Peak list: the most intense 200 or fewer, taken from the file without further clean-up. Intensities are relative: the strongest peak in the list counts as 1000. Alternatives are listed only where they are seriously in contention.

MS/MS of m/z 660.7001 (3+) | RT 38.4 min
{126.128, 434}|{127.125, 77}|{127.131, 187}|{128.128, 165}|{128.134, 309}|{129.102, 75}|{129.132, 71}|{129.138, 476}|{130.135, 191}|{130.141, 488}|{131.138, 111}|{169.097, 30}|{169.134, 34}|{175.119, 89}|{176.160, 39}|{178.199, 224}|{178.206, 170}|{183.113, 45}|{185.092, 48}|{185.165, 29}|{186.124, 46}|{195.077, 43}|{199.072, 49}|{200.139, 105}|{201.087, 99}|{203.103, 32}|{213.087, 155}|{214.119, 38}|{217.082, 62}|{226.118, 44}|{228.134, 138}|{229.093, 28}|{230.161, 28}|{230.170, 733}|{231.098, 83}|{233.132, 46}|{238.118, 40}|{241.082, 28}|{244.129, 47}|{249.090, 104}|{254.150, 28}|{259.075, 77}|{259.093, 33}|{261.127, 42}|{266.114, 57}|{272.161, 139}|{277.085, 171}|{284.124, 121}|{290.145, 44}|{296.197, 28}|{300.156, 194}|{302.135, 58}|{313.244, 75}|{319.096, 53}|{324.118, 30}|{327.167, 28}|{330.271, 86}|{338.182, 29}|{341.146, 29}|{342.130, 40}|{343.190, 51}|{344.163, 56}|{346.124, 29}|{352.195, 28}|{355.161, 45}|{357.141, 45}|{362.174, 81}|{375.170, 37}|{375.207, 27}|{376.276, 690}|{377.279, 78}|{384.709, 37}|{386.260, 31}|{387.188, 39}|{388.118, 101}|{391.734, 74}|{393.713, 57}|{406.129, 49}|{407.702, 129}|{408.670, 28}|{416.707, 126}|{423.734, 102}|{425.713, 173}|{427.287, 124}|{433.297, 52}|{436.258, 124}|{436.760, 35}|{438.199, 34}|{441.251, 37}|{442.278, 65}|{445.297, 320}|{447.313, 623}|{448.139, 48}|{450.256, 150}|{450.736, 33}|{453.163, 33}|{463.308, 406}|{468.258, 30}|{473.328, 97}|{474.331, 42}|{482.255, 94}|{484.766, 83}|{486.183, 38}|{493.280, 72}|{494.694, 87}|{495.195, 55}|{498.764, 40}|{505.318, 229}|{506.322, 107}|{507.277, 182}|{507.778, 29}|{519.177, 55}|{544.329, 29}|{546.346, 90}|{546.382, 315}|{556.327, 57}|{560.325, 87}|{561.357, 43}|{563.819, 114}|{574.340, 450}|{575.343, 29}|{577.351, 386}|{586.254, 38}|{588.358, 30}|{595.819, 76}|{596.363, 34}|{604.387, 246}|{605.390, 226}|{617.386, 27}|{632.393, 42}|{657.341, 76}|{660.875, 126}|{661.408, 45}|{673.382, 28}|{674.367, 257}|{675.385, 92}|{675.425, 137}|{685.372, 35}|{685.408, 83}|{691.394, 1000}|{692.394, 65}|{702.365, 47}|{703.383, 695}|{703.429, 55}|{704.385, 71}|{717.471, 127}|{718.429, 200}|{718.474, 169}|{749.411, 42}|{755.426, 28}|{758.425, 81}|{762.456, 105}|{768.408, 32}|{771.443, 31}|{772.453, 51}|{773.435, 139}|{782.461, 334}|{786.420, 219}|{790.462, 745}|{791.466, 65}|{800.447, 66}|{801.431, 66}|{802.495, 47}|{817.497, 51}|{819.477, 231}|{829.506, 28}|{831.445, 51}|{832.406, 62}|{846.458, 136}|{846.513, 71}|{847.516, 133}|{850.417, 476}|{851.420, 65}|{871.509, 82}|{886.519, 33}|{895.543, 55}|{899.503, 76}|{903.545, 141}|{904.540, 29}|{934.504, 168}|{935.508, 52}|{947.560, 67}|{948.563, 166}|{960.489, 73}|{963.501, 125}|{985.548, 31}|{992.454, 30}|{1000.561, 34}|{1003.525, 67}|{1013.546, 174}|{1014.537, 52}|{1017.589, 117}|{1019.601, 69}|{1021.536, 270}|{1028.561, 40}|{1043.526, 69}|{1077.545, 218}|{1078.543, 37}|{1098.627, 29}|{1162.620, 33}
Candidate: K[TMT6plex]SEEM[Oxidation]LNIVNNSK[TMT6plex]
Conf.: 0.98
Other possibilities: n/a
Elemental formula: C78[13C]8H148N20[15N]2O28S; Precursor mass error: +1.1 ppm; Intensity explained: 55%; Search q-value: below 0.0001; From protein: Cytochrome P450 1A2 (Cyp1a2, P00186); Residues the ladder does not order: K1-S2
What each peak is: 376.276 -> y1, 463.308 -> y2, 577.351 -> y3, 691.394 -> y4, 790.462 -> y5, 903.545 -> y6, 1017.589 -> y7, 445.297 -> b2, 574.340 -> b3, 703.383 -> b4, 352.195 -> b4^2, 850.417 -> b5, 425.713 -> b5^2, 963.501 -> b6, 482.255 -> b6^2, 1077.545 -> b7, 595.819 -> b8^2, 560.325 -> y3-NH3, 673.382 -> y4-H2O, 674.367 -> y4-NH3, 772.453 -> y5-H2O, 773.435 -> y5-NH3, 886.519 -> y6-NH3, 1000.561 -> y7-NH3, 427.287 -> b2-H2O, 556.327 -> b3-H2O, 685.372 -> b4-H2O, 343.190 -> b4-H2O^2, 786.420 -> b5-CH4SO, 832.406 -> b5-H2O, 416.707 -> b5-H2O^2, 899.503 -> b6-CH4SO, 1013.546 -> b7-CH4SO, 330.271 -> a1, 546.346 -> a3, 675.385 -> a4, 935.508 -> a6, 186.124 -> int(VN-CO), 199.072 -> int(SE-H2O), 200.139 -> int(LN-CO), 214.119 -> int(VN), 217.082 -> int(SE), 228.134 -> int(LN), 229.093 -> int(NN), 231.098 -> int(EE-CO), 233.132 -> int(M[Oxidation]L-CO), 241.082 -> int(EE-H2O), 249.090 -> int(EM[Oxidation]-CO), 259.075 -> int(EM[Oxidation]-H2O), 259.093 -> int(EE), 261.127 -> int(M[Oxidation]L), 277.085 -> int(EM[Oxidation]), 346.124 -> int(SEE), 375.170 -> int(M[Oxidation]LN), 388.118 -> int(EEM[Oxidation]-H2O), 406.129 -> int(EEM[Oxidation]), 230.170 -> tag ion, 126.128 -> reporter ion, 127.125 -> reporter ion, 127.131 -> reporter ion, 128.128 -> reporter ion, 128.134 -> reporter ion, 129.132 -> reporter ion, 129.138 -> reporter ion, 130.135 -> reporter ion, 130.141 -> reporter ion, 131.138 -> reporter ion, 377.279 -> y1 M+1, 575.343 -> b3 M+1, 692.394 -> y4 M+1, 704.385 -> b4 M+1, 791.466 -> y5 M+1, 851.420 -> b5 M+1, 904.540 -> y6 M+1, 1078.543 -> b7 M+1

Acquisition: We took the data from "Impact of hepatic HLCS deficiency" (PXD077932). Biological source: Mus musculus. Proteins were cut into peptides with trypsin. Acquired on Orbitrap Fusion Lumos with HCD.